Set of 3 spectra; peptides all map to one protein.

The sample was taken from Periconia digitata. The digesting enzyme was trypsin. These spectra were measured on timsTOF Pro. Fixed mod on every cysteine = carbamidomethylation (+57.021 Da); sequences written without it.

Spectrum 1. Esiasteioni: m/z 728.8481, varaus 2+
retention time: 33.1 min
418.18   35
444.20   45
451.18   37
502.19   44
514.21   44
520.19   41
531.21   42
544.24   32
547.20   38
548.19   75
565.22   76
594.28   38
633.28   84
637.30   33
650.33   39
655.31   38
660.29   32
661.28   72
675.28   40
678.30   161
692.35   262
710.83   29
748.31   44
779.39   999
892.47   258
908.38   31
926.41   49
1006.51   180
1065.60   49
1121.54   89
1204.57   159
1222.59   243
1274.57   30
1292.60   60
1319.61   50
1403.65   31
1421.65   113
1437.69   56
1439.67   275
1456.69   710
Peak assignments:
* 444.20 = int(TDNL)
* 451.18 = b(4)
* 547.20 = b(5)-H2O
* 548.19 = b(5)-NH3
* 565.22 = b(5)
* 655.31 = y(11)++
* 660.29 = b(6)-H2O
* 661.28 = b(6)-NH3
* 678.30 = b(6)
* 692.35 = y(5)
* 748.31 = b(7)-NH3
* 779.39 = y(6)
* 892.47 = y(7)
* 1006.51 = y(8)
* 1121.54 = y(9)
* 1204.57 = y(10)-H2O
* 1222.59 = y(10)
* 1292.60 = y(11)-NH3
Proposed sequence: FSTDNLSCMIIR
Match probability: 0.99

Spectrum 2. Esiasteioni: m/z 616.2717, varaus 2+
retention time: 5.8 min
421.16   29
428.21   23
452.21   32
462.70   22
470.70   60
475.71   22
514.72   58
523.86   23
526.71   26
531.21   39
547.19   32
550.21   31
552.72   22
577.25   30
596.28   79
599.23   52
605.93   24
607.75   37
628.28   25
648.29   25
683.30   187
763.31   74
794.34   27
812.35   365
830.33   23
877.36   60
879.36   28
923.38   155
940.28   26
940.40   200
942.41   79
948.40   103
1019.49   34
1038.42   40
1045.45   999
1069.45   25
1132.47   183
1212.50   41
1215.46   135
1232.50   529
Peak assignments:
* 452.21 = b(5)-NH3
* 514.72 = y(10)-NH3++
* 577.25 = y(5)
* 648.29 = y(6)
* 763.31 = y(7)
* 877.36 = y(8)
* 948.40 = y(9)
* 1045.45 = y(10)
* 1132.47 = y(11)
Proposed sequence: VSPANDAGTDER
Match probability: 0.99
Probable co-eluting peptide: YEQESSGYGGR [z=2] - b(4) 550.21, y(7) 683.30, y(8) 812.35, y(9) 940.40, y(10) 1069.45

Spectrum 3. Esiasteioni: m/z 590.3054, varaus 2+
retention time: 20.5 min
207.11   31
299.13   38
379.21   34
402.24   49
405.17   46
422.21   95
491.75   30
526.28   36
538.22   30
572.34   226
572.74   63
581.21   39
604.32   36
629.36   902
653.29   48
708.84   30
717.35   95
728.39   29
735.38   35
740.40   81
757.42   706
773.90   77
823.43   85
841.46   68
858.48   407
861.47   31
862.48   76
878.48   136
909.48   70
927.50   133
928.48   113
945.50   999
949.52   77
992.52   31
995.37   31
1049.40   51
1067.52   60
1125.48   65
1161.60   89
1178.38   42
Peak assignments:
* 207.11 = a(2)
* 379.21 = y(7)++
* 402.24 = y(3)
* 405.17 = b(4)-H2O
* 572.34 = y(5)
* 629.36 = y(6)
* 740.40 = y(7)-NH3
* 757.42 = y(7)
* 858.48 = y(8)
* 927.50 = y(9)-H2O
* 928.48 = y(9)-NH3
* 945.50 = y(9)
Proposed sequence: SFSTQGGLLNR
Match probability: 0.99

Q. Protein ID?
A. PPM-type phosphatase domain-containing protein (PDIGIT_LOCUS5684, A0A9W4UAI0).

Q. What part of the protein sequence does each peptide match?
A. SFSTQGGLLNR (132-142), VSPANDAGTDER (166-177), FSTDNLSCMIIR (600-611).

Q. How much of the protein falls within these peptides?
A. Out of 693 residues, 35; that is 5%.